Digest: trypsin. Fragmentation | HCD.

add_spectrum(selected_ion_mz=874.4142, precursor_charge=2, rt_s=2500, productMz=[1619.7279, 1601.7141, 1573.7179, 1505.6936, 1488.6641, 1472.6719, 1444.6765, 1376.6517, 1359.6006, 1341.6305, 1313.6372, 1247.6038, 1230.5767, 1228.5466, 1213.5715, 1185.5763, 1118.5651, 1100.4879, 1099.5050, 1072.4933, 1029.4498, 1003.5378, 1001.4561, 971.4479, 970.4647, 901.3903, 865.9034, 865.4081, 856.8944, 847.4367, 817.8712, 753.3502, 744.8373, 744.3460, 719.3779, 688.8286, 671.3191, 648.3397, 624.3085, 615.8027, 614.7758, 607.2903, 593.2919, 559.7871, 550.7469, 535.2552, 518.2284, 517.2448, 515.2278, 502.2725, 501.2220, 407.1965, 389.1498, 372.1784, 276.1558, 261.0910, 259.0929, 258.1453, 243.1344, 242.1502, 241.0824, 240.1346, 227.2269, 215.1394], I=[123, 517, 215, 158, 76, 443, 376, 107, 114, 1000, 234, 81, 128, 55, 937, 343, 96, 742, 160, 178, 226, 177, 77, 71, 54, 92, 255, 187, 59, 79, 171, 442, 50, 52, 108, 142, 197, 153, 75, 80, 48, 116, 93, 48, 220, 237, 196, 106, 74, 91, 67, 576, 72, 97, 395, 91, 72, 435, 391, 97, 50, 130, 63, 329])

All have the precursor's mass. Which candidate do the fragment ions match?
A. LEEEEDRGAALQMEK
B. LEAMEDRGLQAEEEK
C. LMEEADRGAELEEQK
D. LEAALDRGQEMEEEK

The answer is A.

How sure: 99%
Interpreted peaks: 215.1394 is a2 | 241.0824 is internal EE-H2O | 242.1502 is internal LQ | 243.1344 is b2 | 258.1453 is y2-H2O | 259.0929 is internal EE | 261.0910 is internal ME | 276.1558 is y2 | 372.1784 is b3 | 389.1498 is internal QME | 407.1965 is y3 | 501.2220 is b4 | 502.2725 is y9^2 | 515.2278 is b9^2 | 517.2448 is y4-H2O | 518.2284 is y4-NH3 | 535.2552 is y4 | 550.7469 is b10^2 | 559.7871 is y10^2 | 607.2903 is b11^2 | 624.3085 is y11^2 | 648.3397 is y5 | 671.3191 is b12^2 | 688.8286 is y12^2 | 719.3779 is y6 | 744.3460 is y13-H2O^2 | 744.8373 is y13-NH3^2 | 753.3502 is y13^2 | 817.8712 is y14^2 | 847.4367 is y8 | 865.4081 is parent-H2O^2 | 865.9034 is parent-NH3^2 | 901.3903 is b7 | 1001.4561 is a9 | 1003.5378 is y9 | 1029.4498 is b9 | 1072.4933 is a10 | 1100.4879 is b10 | 1118.5651 is y10 | 1185.5763 is a11 | 1213.5715 is b11 | 1230.5767 is y11-NH3 | 1247.6038 is y11 | 1313.6372 is a12 | 1341.6305 is b12 | 1376.6517 is y12 | 1444.6765 is a13 | 1472.6719 is b13 | 1488.6641 is y13-NH3 | 1505.6936 is y13 | 1573.7179 is a14 | 1601.7141 is b14